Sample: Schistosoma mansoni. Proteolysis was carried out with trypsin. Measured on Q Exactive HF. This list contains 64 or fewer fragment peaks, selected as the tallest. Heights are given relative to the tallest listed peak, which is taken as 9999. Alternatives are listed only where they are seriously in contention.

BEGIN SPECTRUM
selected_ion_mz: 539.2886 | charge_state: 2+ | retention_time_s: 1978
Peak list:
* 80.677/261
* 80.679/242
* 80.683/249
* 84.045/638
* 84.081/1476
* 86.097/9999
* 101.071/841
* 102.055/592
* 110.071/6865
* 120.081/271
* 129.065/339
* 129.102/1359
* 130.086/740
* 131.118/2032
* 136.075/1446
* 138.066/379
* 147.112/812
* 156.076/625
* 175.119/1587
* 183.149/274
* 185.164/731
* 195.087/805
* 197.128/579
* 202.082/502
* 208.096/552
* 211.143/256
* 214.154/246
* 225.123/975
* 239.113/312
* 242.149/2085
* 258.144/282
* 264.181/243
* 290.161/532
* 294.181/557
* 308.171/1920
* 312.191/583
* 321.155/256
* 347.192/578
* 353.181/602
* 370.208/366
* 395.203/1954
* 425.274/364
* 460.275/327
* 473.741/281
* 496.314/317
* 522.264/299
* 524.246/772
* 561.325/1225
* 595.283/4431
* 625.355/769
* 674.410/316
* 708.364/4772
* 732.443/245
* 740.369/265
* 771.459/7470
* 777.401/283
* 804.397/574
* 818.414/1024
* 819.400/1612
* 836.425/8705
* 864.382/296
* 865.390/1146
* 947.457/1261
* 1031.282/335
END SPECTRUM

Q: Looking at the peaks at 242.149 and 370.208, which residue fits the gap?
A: Subtraction gives 128.059, which matches the residue mass of glutamine (Q) (128.059).

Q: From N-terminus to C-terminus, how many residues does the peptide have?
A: Length: 9 residues.

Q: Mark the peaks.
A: 175.119 y1 +R | 395.203 y3 +GY | 524.246 y4 +E | 595.283 y5 +A | 708.364 y6 +I | 836.425 y7 +Q | 242.149 b2 +LQ | 370.208 b3 +Q | 321.155 y2-17 | 818.414 y7-18 | 819.400 y7-17 | 947.457 y8-17 | 473.741 y8-18^2+ | 225.123 b2-17 | 353.181 b3-17 | 214.154 a2 | 84.045 immonium E-18 | 86.097 immonium L/I | 101.071 immonium Q | 102.055 immonium E | 136.075 immonium Y

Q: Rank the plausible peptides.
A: LQQIAEGYR (prob. 0.99)
Probable co-eluting peptide: LGHPLTLAEK, charge 2, m/z 539.82; its peaks: 147.112 y1 | 308.171 b3 | 347.192 y3 | 460.275 y4 | 561.325 y5 | 674.410 y6 | 732.443 b7 | 771.459 y7